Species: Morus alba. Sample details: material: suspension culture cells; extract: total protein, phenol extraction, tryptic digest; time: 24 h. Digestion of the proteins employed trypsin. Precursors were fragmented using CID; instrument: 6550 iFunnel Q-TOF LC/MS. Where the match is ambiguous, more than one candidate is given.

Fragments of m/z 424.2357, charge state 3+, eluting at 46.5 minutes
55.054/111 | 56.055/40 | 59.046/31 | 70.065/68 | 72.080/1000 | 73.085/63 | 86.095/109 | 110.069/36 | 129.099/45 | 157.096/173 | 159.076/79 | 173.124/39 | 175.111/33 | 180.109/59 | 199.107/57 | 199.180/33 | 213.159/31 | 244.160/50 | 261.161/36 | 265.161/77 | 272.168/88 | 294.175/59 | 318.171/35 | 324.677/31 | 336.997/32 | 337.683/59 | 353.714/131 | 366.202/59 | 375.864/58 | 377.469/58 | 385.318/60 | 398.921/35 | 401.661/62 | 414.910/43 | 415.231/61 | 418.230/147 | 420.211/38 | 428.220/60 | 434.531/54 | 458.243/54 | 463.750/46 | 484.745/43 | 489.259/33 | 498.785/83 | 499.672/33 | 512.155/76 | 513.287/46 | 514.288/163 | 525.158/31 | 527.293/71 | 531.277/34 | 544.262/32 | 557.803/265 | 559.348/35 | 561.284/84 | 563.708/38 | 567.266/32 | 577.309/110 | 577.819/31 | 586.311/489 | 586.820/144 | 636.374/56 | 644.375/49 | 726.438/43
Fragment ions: 559.348 (y5), 353.714 (y6^2+), 514.288 (y9^2+), 557.803 (y10^2+), 586.311 (y11^2+), 157.096 (b2), 428.220 (b5), 577.309 (y11-H2O^2+), 418.230 (parent-H2O^3+), 159.076 (internal SA), 70.065 (immonium P), 72.080 (immonium V), 86.095 (immonium L/I), 110.069 (immonium H)
Candidate peptides:
1. VGSPSHFSALLR (98%)
Chemical formula: C57H91N17O16
Monoisotopic mass: 1269.6830 Da
Share of listed intensity explained: 52%
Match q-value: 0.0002
Measured neutral mass: 1269.685 Da
Order taken from the database: P4-S5, S8-R12